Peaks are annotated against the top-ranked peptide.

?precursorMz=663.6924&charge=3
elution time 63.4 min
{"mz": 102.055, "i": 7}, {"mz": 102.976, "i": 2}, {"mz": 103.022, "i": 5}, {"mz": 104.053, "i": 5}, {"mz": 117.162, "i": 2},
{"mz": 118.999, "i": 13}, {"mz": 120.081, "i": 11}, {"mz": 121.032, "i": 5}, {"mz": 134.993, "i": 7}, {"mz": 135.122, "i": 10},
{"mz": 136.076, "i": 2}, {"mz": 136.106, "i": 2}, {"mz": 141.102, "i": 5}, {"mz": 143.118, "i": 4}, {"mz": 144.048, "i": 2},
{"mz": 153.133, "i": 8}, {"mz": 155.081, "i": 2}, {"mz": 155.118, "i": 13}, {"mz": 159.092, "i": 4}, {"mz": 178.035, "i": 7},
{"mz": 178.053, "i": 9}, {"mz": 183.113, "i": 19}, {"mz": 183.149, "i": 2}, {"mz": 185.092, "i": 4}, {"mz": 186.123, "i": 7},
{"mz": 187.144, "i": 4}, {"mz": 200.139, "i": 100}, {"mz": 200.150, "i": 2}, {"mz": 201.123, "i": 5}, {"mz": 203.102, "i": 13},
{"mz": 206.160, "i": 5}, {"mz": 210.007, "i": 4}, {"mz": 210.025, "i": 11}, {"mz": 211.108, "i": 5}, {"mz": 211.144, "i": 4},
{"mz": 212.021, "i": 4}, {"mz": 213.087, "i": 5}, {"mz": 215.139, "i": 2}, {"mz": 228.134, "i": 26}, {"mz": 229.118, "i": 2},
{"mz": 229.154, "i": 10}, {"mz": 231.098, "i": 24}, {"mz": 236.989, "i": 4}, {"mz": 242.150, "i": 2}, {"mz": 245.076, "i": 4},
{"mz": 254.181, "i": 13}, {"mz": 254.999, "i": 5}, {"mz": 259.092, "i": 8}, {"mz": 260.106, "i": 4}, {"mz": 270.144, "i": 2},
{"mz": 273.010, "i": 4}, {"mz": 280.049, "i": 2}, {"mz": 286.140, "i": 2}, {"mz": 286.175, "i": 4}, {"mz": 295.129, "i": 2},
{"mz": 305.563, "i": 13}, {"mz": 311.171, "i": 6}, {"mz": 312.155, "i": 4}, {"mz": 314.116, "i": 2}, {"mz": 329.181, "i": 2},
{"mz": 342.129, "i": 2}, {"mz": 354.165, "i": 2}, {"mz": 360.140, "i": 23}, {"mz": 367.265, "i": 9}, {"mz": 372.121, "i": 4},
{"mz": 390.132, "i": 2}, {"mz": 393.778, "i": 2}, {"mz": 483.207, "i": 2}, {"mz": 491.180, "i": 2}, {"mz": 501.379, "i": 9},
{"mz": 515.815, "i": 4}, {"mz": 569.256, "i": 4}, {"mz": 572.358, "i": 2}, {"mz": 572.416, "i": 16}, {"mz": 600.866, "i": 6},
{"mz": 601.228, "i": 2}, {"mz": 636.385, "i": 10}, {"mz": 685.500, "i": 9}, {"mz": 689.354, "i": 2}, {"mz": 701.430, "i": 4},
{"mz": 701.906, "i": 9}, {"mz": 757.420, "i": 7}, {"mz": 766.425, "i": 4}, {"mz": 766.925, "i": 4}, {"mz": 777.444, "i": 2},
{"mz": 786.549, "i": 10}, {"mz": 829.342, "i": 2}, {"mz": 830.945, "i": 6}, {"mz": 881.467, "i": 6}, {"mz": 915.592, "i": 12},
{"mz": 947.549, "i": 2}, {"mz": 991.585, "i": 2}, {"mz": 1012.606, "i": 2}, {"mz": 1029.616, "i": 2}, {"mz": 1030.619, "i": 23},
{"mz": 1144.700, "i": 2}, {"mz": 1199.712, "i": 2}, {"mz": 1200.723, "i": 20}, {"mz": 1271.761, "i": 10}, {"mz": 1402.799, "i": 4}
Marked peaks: 786.549 -> y7, 393.778 -> y7^2+, 915.592 -> y8, 1030.619 -> y9, 515.815 -> y9^2+, 572.358 -> y10^2+, 1200.723 -> y11, 600.866 -> y11^2+, 1271.761 -> y12, 636.385 -> y12^2+, 1402.799 -> y13, 701.906 -> y13^2+, 766.425 -> y14^2+, 830.945 -> y15^2+, 881.467 -> y16^2+, 228.134 -> b2, 329.181 -> b3, 1012.606 -> y9-H2O, 757.420 -> y14-H2O^2+, 211.108 -> b2-NH3, 311.171 -> b3-H2O, 312.155 -> b3-NH3, 569.256 -> b5-H2O, 829.342 -> b8-NH3, 200.139 -> a2, 187.144 -> int. LT-CO, 201.123 -> int. LD-CO, 203.102 -> int. TE-CO, 213.087 -> int. TE-H2O, 215.139 -> int. LT, 229.118 -> int. LD, 231.098 -> int. TE, 242.150 -> int. AGL, 245.076 -> int. DE, 259.092 -> int. EE, 260.106 -> int. MAG, 286.140 -> int. GLD, 342.129 -> int. TEE-H2O, 360.140 -> int. TEE, 372.121 -> int. EEM-H2O, 390.132 -> int. EEM, 491.180 -> int. TEEM, 102.055 -> E immonium, 104.053 -> M immonium, 766.925 -> y14^2+ isotope
Match: NLTEEMAGLDEIIAKLTK (99%)
PTMs: none; Protein: Myosin-6 (Myh6, Q02566); Protein positions: 979-996

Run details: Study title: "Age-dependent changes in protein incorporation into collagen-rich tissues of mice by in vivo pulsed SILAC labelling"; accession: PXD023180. organism=Mus musculus. Sample details: treatment: pulsed SILAC heavy lysine diet. Proteolysis was carried out with trypsin. Precursors were fragmented using HCD.